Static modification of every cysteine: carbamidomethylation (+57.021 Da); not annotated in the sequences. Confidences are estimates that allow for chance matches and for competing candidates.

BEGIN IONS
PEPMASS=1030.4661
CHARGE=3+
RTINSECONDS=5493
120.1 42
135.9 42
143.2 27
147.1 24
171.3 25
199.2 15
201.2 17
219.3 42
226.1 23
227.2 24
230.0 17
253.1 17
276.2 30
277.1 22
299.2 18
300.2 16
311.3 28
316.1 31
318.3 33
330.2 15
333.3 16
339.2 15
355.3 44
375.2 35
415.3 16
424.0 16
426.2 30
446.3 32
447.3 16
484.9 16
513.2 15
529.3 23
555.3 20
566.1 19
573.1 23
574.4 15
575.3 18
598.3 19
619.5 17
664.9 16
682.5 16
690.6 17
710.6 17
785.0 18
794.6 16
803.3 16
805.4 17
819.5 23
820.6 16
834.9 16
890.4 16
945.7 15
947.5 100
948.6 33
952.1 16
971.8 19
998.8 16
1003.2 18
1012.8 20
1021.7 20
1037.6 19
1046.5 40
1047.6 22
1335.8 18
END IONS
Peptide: GIM[Oxidation]EGEYDHLPEQAFYM[Oxidation]VGSIDEAVEK
ID confidence: 0.99
Also possible: none
Formula: C135H201N31O48S2
Calculated monoisotopic mass: 3088.3682 Da
Precursor error: +2.7 ppm
Intensity explained: 40%
Measured neutral mass: 3088.376 Da
Order not shown by the fragments: G1-I2, E4-H9, L10-M17
Fragment assignments:
147.1  y1
276.2  y2
375.2  y3
446.3  y4
575.3  y5
690.6  y6
803.3  y7
890.4  y8
947.5  y9
1046.5  y10
1021.7  y18(2+)
171.3  b2
318.3  b3
785.0  b14-H2O(2+)
143.2  a2
120.1  immonium F
135.9  immonium Y
948.6  y9+i
1047.6  y10+i

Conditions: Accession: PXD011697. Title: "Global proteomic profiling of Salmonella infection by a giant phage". This sample is of Salmonella phage SPN3US origin. Sample conditions: material: cells; medium: M9CA medium with glucose. Digestion was done with trypsin. Instrument for these spectra: Orbitrap Fusion Lumos. Low-resolution MS/MS; allow 0.5 m/z on fragment masses.